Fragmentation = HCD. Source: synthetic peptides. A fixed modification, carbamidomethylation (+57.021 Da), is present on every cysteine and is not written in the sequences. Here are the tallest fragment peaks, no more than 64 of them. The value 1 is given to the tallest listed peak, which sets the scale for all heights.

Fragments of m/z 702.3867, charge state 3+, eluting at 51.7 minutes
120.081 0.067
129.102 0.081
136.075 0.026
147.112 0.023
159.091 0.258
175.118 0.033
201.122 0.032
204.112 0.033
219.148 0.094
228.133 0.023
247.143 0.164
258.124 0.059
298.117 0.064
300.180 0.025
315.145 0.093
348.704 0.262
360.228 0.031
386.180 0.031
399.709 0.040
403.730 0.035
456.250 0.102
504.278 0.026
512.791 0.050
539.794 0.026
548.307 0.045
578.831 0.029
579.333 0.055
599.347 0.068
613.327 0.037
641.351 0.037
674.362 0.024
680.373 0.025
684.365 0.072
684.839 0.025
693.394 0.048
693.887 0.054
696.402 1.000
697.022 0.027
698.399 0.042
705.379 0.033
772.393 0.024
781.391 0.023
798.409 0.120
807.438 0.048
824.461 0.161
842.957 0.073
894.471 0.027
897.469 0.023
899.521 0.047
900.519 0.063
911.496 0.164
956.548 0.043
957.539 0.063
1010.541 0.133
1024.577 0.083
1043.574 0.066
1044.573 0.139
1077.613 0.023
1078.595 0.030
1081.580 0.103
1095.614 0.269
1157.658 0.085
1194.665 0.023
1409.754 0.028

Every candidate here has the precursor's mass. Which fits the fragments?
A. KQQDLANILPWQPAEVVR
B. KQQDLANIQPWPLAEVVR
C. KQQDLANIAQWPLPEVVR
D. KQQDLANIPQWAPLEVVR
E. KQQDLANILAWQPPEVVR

Option E, KQQDLANILAWQPPEVVR. Compare the matched b and y ions: 11 for A, 8 for B, 10 for C, 8 for D and 22 for E.

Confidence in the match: high, 99%
Fragment annotation: y6 = 696.402, b10 = 1095.614, y6^2 = 348.704, W immonium = 159.091, b8 = 911.496, y7 = 824.461, y8 = 1010.541, b7 = 798.409, y9 = 1081.580, b8^2 = 456.250, int(WQ) = 315.145, b9 = 1024.577, b6 = 684.365, y5 = 599.347, b2-H2O^2 = 120.081, int(AW) = 258.124, b9^2 = 512.791, y7-NH3 = 807.438, b10^2 = 548.307, b7^2 = 399.709, b5 = 613.327, b11^2 = 641.351, y7-H2O^2 = 403.730, y1 = 175.118, b12^2 = 705.379, int(AWQ) = 386.180, b10-NH3 = 1078.595, b12 = 1409.754, b8-NH3 = 894.471, b9-NH3^2 = 504.278, b10-NH3^2 = 539.794, y5^2 = 300.180, b7-NH3 = 781.391, b10-H2O = 1077.613, y10 = 1194.665, int(NI) = 228.133